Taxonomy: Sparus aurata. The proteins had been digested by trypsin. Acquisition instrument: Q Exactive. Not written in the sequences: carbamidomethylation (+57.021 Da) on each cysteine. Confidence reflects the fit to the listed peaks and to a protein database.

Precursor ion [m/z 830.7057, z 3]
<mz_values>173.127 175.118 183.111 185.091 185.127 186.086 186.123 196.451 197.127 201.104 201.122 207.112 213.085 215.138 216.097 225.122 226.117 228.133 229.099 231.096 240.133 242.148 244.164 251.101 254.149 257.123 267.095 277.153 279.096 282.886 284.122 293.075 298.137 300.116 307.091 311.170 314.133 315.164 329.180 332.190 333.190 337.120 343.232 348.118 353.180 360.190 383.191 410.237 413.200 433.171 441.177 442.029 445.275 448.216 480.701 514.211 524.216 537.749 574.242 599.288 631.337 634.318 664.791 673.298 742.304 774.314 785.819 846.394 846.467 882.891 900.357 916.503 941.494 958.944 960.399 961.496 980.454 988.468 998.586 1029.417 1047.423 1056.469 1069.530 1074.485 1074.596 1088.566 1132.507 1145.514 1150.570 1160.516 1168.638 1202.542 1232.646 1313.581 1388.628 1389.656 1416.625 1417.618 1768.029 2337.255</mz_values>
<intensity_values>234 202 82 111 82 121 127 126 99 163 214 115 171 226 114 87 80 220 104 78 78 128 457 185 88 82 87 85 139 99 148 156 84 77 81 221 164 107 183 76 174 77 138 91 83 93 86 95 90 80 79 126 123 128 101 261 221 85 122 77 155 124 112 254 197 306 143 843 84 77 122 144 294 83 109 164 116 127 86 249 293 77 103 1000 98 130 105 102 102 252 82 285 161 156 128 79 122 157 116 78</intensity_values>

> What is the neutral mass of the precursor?
2489.095 Da, obtained as 3 × (m/z − 1.00728).

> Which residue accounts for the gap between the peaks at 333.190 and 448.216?
Taking the difference yields 115.026, in agreement with aspartate (D), residue mass 115.027.

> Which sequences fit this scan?
  QRCEAEWSLQGAPMPDSVDWK	strong

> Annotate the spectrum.
m/z 216.097: y3-NH3++
m/z 226.117: int. GAP
m/z 257.123: int. QGA
m/z 300.116: int. PDS
m/z 311.170: int. SLQ-H2O
m/z 314.133: b5-H2O++
m/z 329.180: int. SLQ
m/z 333.190: y2
m/z 441.177: int. PMPD
m/z 448.216: y3
m/z 480.701: b7++
m/z 514.211: int. PDSVD
m/z 524.216: b8++
m/z 537.749: y9++
m/z 574.242: b4
m/z 634.318: y5
m/z 664.791: b11-NH3++
m/z 673.298: b11++
m/z 774.314: b6
m/z 846.394: y7
m/z 958.944: y17++
m/z 960.399: b7
m/z 1029.417: b8-H2O
m/z 1047.423: b8
m/z 1056.469: y9-H2O
m/z 1074.485: y9
m/z 1132.507: a9
m/z 1145.514: y10
m/z 1160.516: b9
m/z 1202.542: y11
m/z 1313.581: y12-NH3
m/z 1388.628: a12
m/z 1416.625: b12
m/z 1417.618: b12 M+1

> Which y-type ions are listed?
y2, y3, y5, y7, y9, y10, y11 and y17.

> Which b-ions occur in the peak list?
b4, b6, b7, b8, b9, b11 and b12.

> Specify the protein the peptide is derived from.
P1, F-box associated domain containing (nccrp1, A0A671WR23), residues 8 to 28; the same sequence is also encoded elsewhere (other genes: 1).

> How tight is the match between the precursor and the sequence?
Calculated m/z 830.7107 implies an error of -6.1 ppm.